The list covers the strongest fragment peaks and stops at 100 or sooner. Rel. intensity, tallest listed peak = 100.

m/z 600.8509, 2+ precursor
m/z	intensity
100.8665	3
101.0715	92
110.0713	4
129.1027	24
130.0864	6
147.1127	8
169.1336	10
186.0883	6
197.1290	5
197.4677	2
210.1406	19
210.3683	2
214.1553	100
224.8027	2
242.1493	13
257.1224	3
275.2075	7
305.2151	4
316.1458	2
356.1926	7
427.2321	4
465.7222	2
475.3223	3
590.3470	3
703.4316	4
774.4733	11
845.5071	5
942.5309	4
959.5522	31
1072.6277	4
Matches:
#1 [+57.0215]-ALNAALDSIKK (80%)
Annotated peaks:
- 214.1553: a2
- 101.0715: a1
- 959.5522: y9
- 129.1027: y1-H2O
- 242.1493: b2
- 774.4733: y7
- 147.1127: y1
- 275.2075: y2
- 356.1926: b3
- 130.0864: y1-NH3
- 186.0883: int NA
- 845.5071: y8
- 703.4316: y6
- 1072.6277: y10
- 427.2321: b4
- 942.5309: y9-NH3
- 590.3470: y5
- 475.3223: y4
- 257.1224: int NAA

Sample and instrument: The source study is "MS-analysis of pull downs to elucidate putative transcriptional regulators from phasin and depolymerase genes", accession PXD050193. Biological source: Cupriavidus necator H16. Biotinylated promoter DNA on streptavidin magnetic beads pulled down proteins from French-press lysates. Eluates were separated by SDS-PAGE, then in-gel reduced, alkylated and trypsin-digested, and desalted on C18 StageTips. Analysis used a 50 cm C18 nanoLC column on a Q Exactive HF, DDA top10 HCD. Sample details: strain: Re2058/pCB113 (derived from H16); material: promoter pull-down eluate from crude protein extract; medium: mineral salts medium with canola oil and urea; treatment: promoter DNA pull-down. The peptides result from digestion with trypsin. What were the spectra measured on? Q Exactive HF. Charge deconvolution was applied to those fragments whose charge was readable.